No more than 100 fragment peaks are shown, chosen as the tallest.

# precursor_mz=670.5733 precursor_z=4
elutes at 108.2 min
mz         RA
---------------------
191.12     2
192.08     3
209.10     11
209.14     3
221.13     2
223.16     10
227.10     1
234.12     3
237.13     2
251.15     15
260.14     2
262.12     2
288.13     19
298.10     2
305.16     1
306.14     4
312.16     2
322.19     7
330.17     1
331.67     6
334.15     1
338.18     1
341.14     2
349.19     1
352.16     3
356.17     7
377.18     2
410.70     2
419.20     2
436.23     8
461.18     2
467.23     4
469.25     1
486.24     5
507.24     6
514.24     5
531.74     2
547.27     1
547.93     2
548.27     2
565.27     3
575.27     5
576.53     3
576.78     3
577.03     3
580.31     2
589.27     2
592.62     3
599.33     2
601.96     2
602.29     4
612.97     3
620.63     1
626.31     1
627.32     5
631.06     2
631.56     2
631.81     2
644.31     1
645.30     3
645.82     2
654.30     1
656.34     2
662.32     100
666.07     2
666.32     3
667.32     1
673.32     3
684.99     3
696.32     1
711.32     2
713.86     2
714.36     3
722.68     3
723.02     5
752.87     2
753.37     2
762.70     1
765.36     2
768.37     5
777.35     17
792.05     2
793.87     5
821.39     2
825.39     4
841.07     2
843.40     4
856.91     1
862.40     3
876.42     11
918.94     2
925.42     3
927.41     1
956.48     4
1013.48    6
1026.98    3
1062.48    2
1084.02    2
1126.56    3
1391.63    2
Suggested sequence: GTFAHLSELHC(+57.02)DK(+57.02)LHVDPENFR, probability 80%; else GTFAHLSELHC(+57.02)D(+57.02)KLHVDPENFR, probability 10%
The doubt is over which residue is modified.
Precursor neutral mass: 2678.264 Da
Peaks accounted for for the leading candidate: 209.10 internal-AH; 209.14 internal-HV-CO; 223.16 internal-HL-CO; 227.10 internal-PE; 234.12 internal-NF-CO; 237.13 internal-HV; 251.15 internal-HL; 262.12 internal-NF; 288.13 b3-H2O; 298.10 internal-HC(+57.02); 305.16 y2-NH3; 306.14 b3; 312.16 internal-VDP; 322.19 y2; 330.17 internal-LSE; 331.67 y5^2; 338.18 internal-HLS; 341.14 internal-PEN; 349.19 a4; 352.16 internal-HVD; 356.17 internal-FAH; 377.18 b4; 419.20 y3-NH3; 436.23 y3; 461.18 internal-C(+57.02)DK(+57.02); 467.23 internal-HLSE; 469.25 internal-FAHL; 486.24 a5; 507.24 y8^2; 514.24 b5; 547.27 b10^2; 565.27 y4; 575.27 y13^3; 599.33 a6; 601.96 b15^3; 602.29 b15^3 isotope; 612.97 y14^3; 627.32 b6; 631.06 y20^4; 644.31 y5-H2O; 645.30 y5-NH3; 656.34 y10^2; 662.32 y5; 666.07 prec-H2O^4; 666.32 prec-NH3^4; 673.32 b17^3; 684.99 y16^3; 713.86 y11^2; 714.36 b7; 722.68 y17^3; 723.02 y17^3 isotope; 768.37 y18^3; 777.35 y6; 792.05 y19^3; 793.87 y12^2; 825.39 b8-H2O; 841.07 y20^3; 843.40 b8; 862.40 y13^2; 876.42 y7; 918.94 y14^2; 956.48 b9; 1013.48 y8; 1026.98 y16^2; 1126.56 y9

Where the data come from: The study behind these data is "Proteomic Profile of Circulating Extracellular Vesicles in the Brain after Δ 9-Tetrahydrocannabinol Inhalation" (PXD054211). Species of origin: Rattus norvegicus. The peptides result from digestion with trypsin. Instrument | Q Exactive HF-X.